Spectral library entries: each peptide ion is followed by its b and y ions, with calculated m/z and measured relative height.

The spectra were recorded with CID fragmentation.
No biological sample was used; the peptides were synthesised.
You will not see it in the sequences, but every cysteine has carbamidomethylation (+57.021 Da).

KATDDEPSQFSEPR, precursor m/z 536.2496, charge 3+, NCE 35
175.119 [3] (y1)
200.139 [1] (b2)
201.111 [2] (y3(2+))
244.627 [2] (y4(2+))
272.172 [42] (y2)
301.187 [3] (b3)
318.161 [32] (y5(2+))
330.645 [3] (b6(2+))
379.172 [9] (b7(2+))
382.190 [33] (y6(2+))
401.214 [23] (y3)
416.214 [4] (b4)
422.688 [26] (b8(2+))
425.706 [1] (y7(2+))
474.233 [30] (y8(2+))
486.717 [64] (b9(2+))
488.246 [94] (y4)
531.241 [8] (b5)
560.251 [78] (b10(2+))
596.267 [4] (y10(2+))
603.767 [16] (b11(2+))
635.315 [100] (y5)
653.781 [3] (y11(2+))
660.284 [42] (b6)
668.289 [24] (b12(2+))
704.305 [2] (y12(2+))
716.815 [1] (b13(2+))
739.823 [6] (y13(2+))
757.336 [4] (b7)
763.373 [11] (y6)
844.368 [27] (b8)
850.405 [3] (y7)
972.427 [21] (b9)

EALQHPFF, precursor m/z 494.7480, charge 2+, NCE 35
166.086 [66] (y1)
201.087 [7] (b2)
274.137 [4] (y4(2+))
313.155 [12] (y2)
314.171 [7] (b3)
338.166 [6] (y5(2+))
338.674 [1] (b6(2+))
394.708 [100] (y6(2+))
410.207 [66] (y3)
412.208 [10] (b7(2+))
430.227 [6] (y7(2+))
442.230 [7] (b4)
547.266 [84] (y4)
579.289 [16] (b5)
675.325 [62] (y5)
676.341 [25] (b6)
788.409 [32] (y6)
823.410 [9] (b7)

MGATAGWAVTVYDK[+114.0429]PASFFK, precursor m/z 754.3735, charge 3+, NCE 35
260.106 [9] (b3)
294.181 [4] (y2)
300.163 [1] (y5(2+))
348.689 [2] (y6(2+))
361.154 [6] (b4)
432.191 [13] (b5)
441.250 [9] (y3)
469.758 [21] (y7(2+))
489.213 [4] (b6)
527.272 [9] (y8(2+))
528.282 [10] (y4)
599.319 [7] (y5)
608.803 [33] (y9(2+))
658.338 [17] (y10(2+))
675.292 [9] (b7)
696.372 [53] (y6)
708.862 [37] (y11(2+))
746.329 [3] (b8)
758.396 [2] (y12(2+))
783.375 [2] (b14(2+))
793.914 [40] (y13(2+))
831.901 [3] (b15(2+))
845.397 [10] (b9)
867.419 [3] (b16(2+))
886.954 [35] (y14(2+))
910.935 [6] (b17(2+))
915.465 [98] (y15(2+))
938.509 [18] (y7)
946.445 [5] (b10)
950.983 [36] (y16(2+))
984.470 [2] (b18(2+))
1001.507 [100] (y17(2+))
1037.026 [45] (y18(2+))
1045.514 [5] (b11)
1053.536 [15] (y8)
1058.004 [12] (b19(2+))
1065.536 [47] (y19(2+))
1208.577 [1] (b12)
1216.600 [25] (y9)
1315.668 [6] (y10)
1323.604 [3] (b13)
1416.716 [9] (y11)
1515.784 [2] (y12)
1586.821 [1] (y13)

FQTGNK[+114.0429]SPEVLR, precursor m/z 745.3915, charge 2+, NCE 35
276.134 [18] (b2)
288.203 [13] (y2)
377.182 [6] (b3)
387.271 [11] (y3)
434.203 [1] (b4)
471.772 [4] (y7(2+))
516.314 [5] (y4)
528.793 [3] (y8(2+))
548.246 [4] (b5)
557.304 [4] (y9(2+))
607.828 [100] (y10(2+))
613.367 [80] (y5)
671.857 [3] (y11(2+))
700.399 [85] (y6)
790.384 [25] (b6)
877.416 [23] (b7)
942.537 [24] (y7)
974.469 [1] (b8)
1056.580 [11] (y8)
1103.512 [6] (b9)
1113.601 [36] (y9)
1202.580 [11] (b10)
1214.649 [49] (y10)
1315.664 [11] (b11)

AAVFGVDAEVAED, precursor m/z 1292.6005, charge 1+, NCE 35
446.240 [4] (b5)
562.235 [2] (y5)
660.335 [5] (b7)
731.372 [11] (b8)
748.300 [6] (y7)
847.368 [3] (y8)
860.415 [64] (b9)
904.389 [7] (y9)
959.483 [93] (b10)
1030.520 [51] (b11)
1051.458 [9] (y10)
1150.526 [2] (y11)
1159.563 [100] (b12)
1221.563 [4] (y12)

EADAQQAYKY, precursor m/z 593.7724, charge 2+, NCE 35
182.081 [33] (y1)
201.087 [2] (b2)
310.176 [100] (y2)
316.114 [2] (b3)
387.151 [3] (b4)
400.701 [2] (y6(2+))
436.219 [2] (y7(2+))
473.239 [44] (y3)
503.235 [59] (b9(2+))
515.210 [8] (b5)
529.251 [3] (y9(2+))
544.277 [32] (y4)
643.268 [7] (b6)
672.335 [26] (y5)
714.305 [13] (b7)
800.394 [15] (y6)
871.431 [6] (y7)
877.369 [82] (b8)
986.458 [12] (y8)
1005.464 [30] (b9)